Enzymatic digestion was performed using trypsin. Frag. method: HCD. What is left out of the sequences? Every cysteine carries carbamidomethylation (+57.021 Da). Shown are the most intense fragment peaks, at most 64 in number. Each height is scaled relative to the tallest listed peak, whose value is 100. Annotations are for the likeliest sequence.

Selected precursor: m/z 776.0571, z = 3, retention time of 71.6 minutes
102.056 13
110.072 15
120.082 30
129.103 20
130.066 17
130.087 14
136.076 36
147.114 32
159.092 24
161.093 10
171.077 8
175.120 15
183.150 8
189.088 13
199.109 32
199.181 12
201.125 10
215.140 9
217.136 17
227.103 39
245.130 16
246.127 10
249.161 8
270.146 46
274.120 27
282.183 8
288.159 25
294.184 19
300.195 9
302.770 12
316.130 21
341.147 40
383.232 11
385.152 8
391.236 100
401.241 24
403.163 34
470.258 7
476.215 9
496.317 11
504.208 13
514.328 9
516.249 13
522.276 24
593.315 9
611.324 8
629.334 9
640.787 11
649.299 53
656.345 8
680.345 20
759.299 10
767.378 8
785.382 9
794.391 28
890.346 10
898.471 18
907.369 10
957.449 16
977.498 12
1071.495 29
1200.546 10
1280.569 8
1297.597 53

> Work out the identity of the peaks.
102.056 -> imm. E, 120.082 -> imm. F, 129.103 -> y1-H2O, 130.087 -> y1-NH3, 136.076 -> imm. Y, 147.114 -> y1, 159.092 -> imm. W, 161.093 -> a2, 171.077 -> b2-H2O, 189.088 -> b2, 199.109 -> int(PE-CO), 201.125 -> int(LS), 217.136 -> int(PF-CO), 227.103 -> int(PE), 245.130 -> int(PF), 246.127 -> int(SW-CO), 270.146 -> b3-H2O, 274.120 -> int(SW), 282.183 -> int(SVL-H2O), 288.159 -> b3, 294.184 -> y2, 300.195 -> int(SVL), 316.130 -> int(WE), 341.147 -> int(PEN), 383.232 -> b4-H2O, 385.152 -> int(SWE-H2O), 391.236 -> y3, 401.241 -> b4, 403.163 -> int(SWE), 496.317 -> b5-H2O, 504.208 -> int(PENY), 514.328 -> b5, 516.249 -> int(LSWE), 522.276 -> y4, 593.315 -> y5, 640.787 -> y11-NH3++, 649.299 -> y11++, 680.345 -> y6, 794.391 -> y7, 898.471 -> b8-H2O, 957.449 -> y8, 1071.495 -> y9, 1200.546 -> y10, 1280.569 -> y11-NH3, 1297.597 -> y11

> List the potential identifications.
TSVLLSWEIPENYNSAMPFK
Estimated confidence: 99%
Alternative assignments: none close

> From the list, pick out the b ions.
b2, b3, b4 and b5.

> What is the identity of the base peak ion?
The identity of the m/z 391.236 peak is y3: the last 3 residues (PFK), charge 1+.